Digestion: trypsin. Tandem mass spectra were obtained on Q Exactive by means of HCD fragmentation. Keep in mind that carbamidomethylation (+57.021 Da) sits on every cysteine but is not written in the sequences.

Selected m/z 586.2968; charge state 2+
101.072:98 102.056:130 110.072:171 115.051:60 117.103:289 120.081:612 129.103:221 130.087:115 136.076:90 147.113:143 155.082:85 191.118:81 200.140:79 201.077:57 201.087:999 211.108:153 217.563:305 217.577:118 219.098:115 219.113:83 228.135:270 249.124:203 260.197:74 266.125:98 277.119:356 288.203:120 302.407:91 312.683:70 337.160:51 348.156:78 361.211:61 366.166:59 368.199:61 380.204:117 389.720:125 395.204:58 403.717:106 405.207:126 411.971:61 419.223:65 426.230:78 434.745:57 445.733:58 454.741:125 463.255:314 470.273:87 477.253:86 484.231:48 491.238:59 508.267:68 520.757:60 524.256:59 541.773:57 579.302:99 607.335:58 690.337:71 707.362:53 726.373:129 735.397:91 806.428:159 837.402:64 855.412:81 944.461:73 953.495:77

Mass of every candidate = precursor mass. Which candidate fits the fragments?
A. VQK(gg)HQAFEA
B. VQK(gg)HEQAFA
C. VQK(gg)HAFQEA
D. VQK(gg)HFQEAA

A; VQK(gg)HQAFEA.

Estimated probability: 0.99
Fragment matches: 101.072 is imm Q; 102.056 is imm E; 110.072 is imm H; 120.081 is imm F; 191.118 is internal AF-CO; 200.140 is a2; 201.087 is y2-H2O; 211.108 is b2-NH3; 219.098 is y2; 219.113 is internal AF; 228.135 is b2; 249.124 is internal FE-CO; 266.125 is internal HQ; 277.119 is internal FE; 337.160 is internal HQA; 348.156 is y3-H2O; 366.166 is y3; 368.199 is b5++; 380.204 is internal K(gg)H; 395.204 is b6-NH3++; 403.717 is b6++; 470.273 is b3; 477.253 is b7++; 484.231 is internal HQAF; 508.267 is internal QK(gg)H; 541.773 is b8++; 579.302 is internal K(gg)HQA; 607.335 is b4; 735.397 is b5; 806.428 is b6; 944.461 is y7; 953.495 is b7